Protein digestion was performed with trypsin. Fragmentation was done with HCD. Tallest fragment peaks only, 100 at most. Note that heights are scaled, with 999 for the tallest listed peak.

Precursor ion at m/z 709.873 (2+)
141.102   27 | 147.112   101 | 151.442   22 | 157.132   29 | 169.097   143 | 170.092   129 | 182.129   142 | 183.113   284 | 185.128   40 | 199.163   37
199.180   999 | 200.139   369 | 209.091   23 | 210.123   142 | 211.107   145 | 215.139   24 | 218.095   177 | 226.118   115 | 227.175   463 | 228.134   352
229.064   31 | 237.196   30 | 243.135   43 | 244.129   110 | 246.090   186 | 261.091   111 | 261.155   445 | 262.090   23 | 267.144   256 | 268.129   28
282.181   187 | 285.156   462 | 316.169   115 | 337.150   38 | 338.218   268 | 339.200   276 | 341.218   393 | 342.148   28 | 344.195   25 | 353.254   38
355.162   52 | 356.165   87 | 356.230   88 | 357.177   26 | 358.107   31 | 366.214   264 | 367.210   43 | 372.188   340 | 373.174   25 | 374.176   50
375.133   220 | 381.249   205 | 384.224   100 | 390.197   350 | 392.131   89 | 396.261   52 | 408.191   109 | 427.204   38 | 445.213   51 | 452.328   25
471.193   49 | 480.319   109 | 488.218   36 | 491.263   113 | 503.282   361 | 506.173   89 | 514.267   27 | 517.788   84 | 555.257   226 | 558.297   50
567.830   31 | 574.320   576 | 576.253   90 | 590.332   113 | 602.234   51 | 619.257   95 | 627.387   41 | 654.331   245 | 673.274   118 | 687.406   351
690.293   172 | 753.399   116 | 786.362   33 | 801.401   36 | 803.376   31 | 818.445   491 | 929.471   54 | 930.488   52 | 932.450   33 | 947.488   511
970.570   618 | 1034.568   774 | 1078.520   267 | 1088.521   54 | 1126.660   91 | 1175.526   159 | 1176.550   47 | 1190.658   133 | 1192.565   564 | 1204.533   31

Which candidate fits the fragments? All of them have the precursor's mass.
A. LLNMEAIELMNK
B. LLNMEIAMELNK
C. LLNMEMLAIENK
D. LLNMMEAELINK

C; LLNMEMLAIENK.

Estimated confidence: very strong
Peak assignments: a2 = 199.180, y5 = 574.320, y10 = 1192.565, y8 = 947.488, y7 = 818.445, b2 = 227.175, y2 = 261.155, b3 = 341.218, y4 = 503.282, y6 = 687.406, y3 = 390.197, y3-H2O = 372.188, y9 = 1078.520, int NME = 375.133, int NM = 246.090, int NM-CO = 218.095, int MLA = 316.169, int ME = 261.091, y2-NH3 = 244.129, y1 = 147.112, int NMEM = 506.173, int MEM = 392.131, int EML-H2O = 356.165, y8-H2O = 929.471, int EMLA = 445.213, int EML = 374.176, int IE = 243.135, int LA = 185.128, int LNME = 488.218, int LA-CO = 157.132, int IEN = 357.177, y3-NH3 = 373.174, int IE-CO = 215.139
Probably co-isolated: QVGVPALVVFM[+15.9949]NK (2+), giving b2 = 228.134, b3 = 285.156, b4 = 384.224, y3 = 408.191, y4 = 555.257, y5 = 654.331, y6 = 753.399, y9 = 1034.568, y11 = 1190.658